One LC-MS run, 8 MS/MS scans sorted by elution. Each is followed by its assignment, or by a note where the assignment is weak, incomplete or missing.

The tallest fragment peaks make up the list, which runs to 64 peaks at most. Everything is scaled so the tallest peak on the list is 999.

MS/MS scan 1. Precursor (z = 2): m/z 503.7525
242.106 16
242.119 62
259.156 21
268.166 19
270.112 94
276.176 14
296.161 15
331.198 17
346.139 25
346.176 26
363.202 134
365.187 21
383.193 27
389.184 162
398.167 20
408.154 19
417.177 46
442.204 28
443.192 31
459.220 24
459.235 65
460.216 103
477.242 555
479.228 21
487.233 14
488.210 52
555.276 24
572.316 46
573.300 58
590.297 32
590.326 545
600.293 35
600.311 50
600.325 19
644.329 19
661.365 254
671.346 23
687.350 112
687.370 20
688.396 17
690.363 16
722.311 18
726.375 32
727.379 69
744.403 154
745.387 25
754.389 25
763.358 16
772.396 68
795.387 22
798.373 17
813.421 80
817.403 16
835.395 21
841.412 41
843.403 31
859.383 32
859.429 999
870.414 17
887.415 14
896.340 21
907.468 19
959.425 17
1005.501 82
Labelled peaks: 363.202: y3 +STR, 477.242: y4 +N, 590.326: y5 +I, 661.365: y6 +A, 744.403: y7 +T[Dehydrated], 859.429: y8 +D, 346.139: b3 +FDT[Dehydrated], 417.177: b4 +A, 346.176: y3-NH3, 459.235: y4-H2O, 460.216: y4-NH3, 572.316: y5-H2O, 573.300: y5-NH3, 644.329: y6-NH3, 727.379: y7-NH3, 841.412: y8-H2O, 389.184: a4, 268.166: T[Dehydrated]AI internal, 383.193: DT[Dehydrated]AI internal
Top candidate: FDT[Dehydrated]AINSTR
Conf.: 85%
Competing matches: none

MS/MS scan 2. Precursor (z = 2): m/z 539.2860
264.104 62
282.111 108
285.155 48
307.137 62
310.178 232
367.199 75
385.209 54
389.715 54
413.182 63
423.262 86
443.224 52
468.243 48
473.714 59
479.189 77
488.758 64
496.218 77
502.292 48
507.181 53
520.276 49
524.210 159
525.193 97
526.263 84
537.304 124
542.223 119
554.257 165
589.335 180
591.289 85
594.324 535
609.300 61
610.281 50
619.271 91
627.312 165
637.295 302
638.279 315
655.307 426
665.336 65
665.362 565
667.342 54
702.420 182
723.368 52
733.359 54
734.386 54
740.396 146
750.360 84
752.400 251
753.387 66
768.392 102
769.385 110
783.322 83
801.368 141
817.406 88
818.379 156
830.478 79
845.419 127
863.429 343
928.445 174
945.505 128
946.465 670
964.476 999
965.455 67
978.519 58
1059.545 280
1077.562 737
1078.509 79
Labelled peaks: 310.178: y2 +YK, 423.262: y3 +L, 537.304: y4 +N, 594.324: y5 +G, 665.362: y6 +A, 752.400: y7 +S, 964.476: y9 +ET[Dehydrated], 655.307: b7, 768.392: b8 +L, 520.276: y4-NH3, 734.386: y7-H2O, 946.465: y9-H2O, 637.295: b7-H2O, 638.279: b7-NH3, 627.312: a7, 740.396: a8, 1077.562: prec, 285.155: GNL internal
Top candidate: LET[Dehydrated]SAGNLYK
Conf.: 50%
Competing matches: LE[Dehydrated]TSAGNLYK [35%]
The doubt is over which residue is modified.

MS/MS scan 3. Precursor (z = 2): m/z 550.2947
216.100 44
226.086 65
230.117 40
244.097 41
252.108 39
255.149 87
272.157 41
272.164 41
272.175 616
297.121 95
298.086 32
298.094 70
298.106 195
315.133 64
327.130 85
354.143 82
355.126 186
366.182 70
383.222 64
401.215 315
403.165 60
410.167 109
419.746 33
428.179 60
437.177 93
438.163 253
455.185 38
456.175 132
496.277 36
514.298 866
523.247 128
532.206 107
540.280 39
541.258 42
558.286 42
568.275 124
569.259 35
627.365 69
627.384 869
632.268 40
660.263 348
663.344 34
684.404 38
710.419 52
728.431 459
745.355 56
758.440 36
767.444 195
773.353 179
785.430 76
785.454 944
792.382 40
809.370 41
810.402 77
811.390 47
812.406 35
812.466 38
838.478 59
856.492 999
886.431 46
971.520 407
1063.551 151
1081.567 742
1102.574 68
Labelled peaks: 272.175: y2 +PR, 514.298: y4 +VE[Methyl], 627.384: y5 +L, 728.431: y6 +T, 785.454: y7 +G, 856.492: y8 +A, 971.520: y9 +D, 244.097: b2 +QD, 315.133: b3 +A, 255.149: y2-NH3, 710.419: y6-H2O, 767.444: y7-H2O, 838.478: y8-H2O, 419.746: y8-H2O++, 226.086: b2-H2O, 297.121: b3-H2O, 298.106: b3-NH3, 354.143: b4-H2O, 355.126: b4-NH3, 455.185: b5-H2O, 456.175: b5-NH3, 568.275: b6-H2O, 569.259: b6-NH3, 810.402: b8-H2O, 811.390: b8-NH3, 216.100: a2, 230.117: AGT internal, 272.164: GTL internal
Top candidate: QDAGTLVE[Methyl]PR
Conf.: 25%
Competing matches: none

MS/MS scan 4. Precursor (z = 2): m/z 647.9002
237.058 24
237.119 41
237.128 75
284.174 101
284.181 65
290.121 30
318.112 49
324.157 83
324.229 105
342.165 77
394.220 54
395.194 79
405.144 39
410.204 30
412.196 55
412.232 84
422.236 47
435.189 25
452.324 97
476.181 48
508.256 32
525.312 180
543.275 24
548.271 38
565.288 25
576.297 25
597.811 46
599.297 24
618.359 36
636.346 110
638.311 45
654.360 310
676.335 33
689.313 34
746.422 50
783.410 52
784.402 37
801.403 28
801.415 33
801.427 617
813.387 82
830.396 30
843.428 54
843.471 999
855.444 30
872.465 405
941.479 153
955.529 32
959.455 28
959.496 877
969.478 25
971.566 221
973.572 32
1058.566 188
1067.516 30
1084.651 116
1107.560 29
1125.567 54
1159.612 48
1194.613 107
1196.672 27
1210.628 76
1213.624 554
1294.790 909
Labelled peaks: 618.359: y6, 746.422: y8 +GA, 843.471: y9 +P, 422.236: y9++, 971.566: y10 +K, 1084.651: y11 +L, 324.229: b3 +PIL, 452.324: b4 +K, 1294.790: prec
Top candidate: PILKPGAGVVTSR
Conf.: 70%
Competing matches: none

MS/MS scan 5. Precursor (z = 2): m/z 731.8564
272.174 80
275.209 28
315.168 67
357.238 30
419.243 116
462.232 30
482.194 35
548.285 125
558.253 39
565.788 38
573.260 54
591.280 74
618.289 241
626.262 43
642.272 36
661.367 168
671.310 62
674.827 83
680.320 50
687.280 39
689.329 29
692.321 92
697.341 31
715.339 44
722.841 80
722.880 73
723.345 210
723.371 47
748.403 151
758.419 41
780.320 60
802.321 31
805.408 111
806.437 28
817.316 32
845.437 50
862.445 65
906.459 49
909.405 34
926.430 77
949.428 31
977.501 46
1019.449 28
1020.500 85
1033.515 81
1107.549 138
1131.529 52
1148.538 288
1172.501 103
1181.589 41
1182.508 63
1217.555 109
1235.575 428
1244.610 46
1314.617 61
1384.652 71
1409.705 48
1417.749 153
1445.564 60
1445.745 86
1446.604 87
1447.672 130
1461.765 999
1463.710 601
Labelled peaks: 272.174: y2 +PR, 419.243: y3 +F, 548.285: y4 +E, 661.367: y5 +I, 748.403: y6 +S, 862.445: y7 +N, 1033.515: y9 +GN, 1148.538: y10 +N[Deamidated], 1235.575: y11 +S, 618.289: y11++, 674.827: y12++ +I, 315.168: b3 +NIS, 1217.555: y11-H2O, 722.841: prec-H2O++, 723.345: prec-NH3++
Top candidate: NISN[Deamidated]GNNSIEFPR
Conf.: 99%
Competing matches: none

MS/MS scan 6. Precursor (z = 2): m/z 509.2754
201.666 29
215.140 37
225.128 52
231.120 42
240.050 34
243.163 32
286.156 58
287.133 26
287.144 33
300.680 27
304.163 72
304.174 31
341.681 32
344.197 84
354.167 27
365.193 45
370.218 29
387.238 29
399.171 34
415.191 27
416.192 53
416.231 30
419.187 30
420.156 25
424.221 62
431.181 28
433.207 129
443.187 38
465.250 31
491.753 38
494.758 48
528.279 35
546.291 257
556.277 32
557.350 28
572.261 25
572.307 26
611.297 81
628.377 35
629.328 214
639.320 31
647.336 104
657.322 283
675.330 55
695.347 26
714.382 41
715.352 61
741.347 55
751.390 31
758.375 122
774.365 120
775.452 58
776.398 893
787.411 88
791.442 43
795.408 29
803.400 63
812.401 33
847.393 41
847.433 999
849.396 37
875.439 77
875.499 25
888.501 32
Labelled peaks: 304.163: y2 +ER, 433.207: y3 +E, 546.291: y4 +L, 629.328: y5 +T[Dehydrated], 776.398: y6 +F, 847.433: y7 +A, 424.221: y7++, 714.382: b7, 286.156: y2-H2O, 287.133: y2-NH3, 415.191: y3-H2O, 528.279: y4-H2O, 344.197: FT[Dehydrated]L internal
Top candidate: GLAFT[Dehydrated]LEER
Conf.: 90%
Competing matches: none

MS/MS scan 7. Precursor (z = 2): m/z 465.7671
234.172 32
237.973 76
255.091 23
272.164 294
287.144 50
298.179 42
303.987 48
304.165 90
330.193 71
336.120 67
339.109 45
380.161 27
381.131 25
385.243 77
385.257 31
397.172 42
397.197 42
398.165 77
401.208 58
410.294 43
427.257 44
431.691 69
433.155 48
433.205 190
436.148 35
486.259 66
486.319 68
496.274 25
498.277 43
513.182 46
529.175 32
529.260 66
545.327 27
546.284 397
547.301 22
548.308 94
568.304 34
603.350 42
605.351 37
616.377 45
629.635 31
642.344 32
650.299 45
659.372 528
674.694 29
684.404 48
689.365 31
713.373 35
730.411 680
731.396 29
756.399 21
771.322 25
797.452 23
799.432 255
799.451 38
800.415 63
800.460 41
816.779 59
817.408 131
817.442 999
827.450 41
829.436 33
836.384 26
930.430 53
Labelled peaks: 304.165: y2 +ER, 433.205: y3 +E, 546.284: y4 +L, 659.372: y5 +I, 330.193: y5++, 730.411: y6 +A, 817.442: y7 +S, 272.164: b3 +ISA, 385.243: b4 +I, 756.399: b7 +LEE, 529.260: y4-NH3, 642.344: y5-NH3, 713.373: y6-NH3, 799.432: y7-H2O, 800.415: y7-NH3, 427.257: AILE internal
Top candidate: ISAILEER
Conf.: 99%
Competing matches: none

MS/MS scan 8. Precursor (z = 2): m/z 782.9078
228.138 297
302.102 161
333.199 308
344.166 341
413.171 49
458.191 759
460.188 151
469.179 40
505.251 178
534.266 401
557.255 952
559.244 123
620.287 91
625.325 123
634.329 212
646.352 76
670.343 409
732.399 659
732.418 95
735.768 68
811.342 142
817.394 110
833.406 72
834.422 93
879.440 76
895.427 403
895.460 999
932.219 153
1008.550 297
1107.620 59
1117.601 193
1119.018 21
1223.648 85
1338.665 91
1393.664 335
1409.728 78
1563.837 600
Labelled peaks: 534.266: y5, 732.399: y7 +VV, 895.460: y8 +Y, 1008.550: y9 +L, 1107.620: y10 +V, 228.138: b2 +[Carbamidomethyl]-VA, 458.191: b4 +DD, 557.255: b5 +V, 670.343: b6 +L, 833.406: b7 +Y, 302.102: ADD internal
Top candidate: [Carbamidomethyl]-VADDVLYVVSNASR
Conf.: 35%
Competing matches: none

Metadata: Protease used: trypsin. Acquisition was done on timsTOF Pro.